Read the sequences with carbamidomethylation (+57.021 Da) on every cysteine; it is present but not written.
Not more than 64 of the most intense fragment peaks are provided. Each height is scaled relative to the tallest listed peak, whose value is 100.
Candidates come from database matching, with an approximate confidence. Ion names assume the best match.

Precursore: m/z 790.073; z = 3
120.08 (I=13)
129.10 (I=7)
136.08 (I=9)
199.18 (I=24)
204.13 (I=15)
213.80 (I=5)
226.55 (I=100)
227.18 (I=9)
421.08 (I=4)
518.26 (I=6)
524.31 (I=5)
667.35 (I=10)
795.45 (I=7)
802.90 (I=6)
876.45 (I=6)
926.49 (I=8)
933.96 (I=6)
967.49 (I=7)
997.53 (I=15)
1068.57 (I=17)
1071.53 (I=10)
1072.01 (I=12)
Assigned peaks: a2 at 199.18; y2 at 204.13; F immonium at 120.08; y19²⁺ at 1071.53; b2 at 227.18; y1-H2O at 129.10; y15²⁺ at 876.45; y16²⁺ at 933.96; y14²⁺ at 802.90
Best candidate: LLSSTDFFDQDLRVEDLGIGK (90%)
PTMs: none
Elemental formula: C105H166N26O36
Calculated mass: 2367.1958 Da
Explained intensity: 32%
Bonds covered: 5 of 20
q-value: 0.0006
From protein: Vacuolar protein sorting/targeting protein 10 (FOMPIDRAFT_101305, S8F7V6)

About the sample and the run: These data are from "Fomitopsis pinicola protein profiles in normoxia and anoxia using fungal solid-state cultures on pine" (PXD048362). The sample was taken from Fomitopsis pinicola. The proteins underwent trypsin digestion. Mass spectrometer: Orbitrap Exploris 480.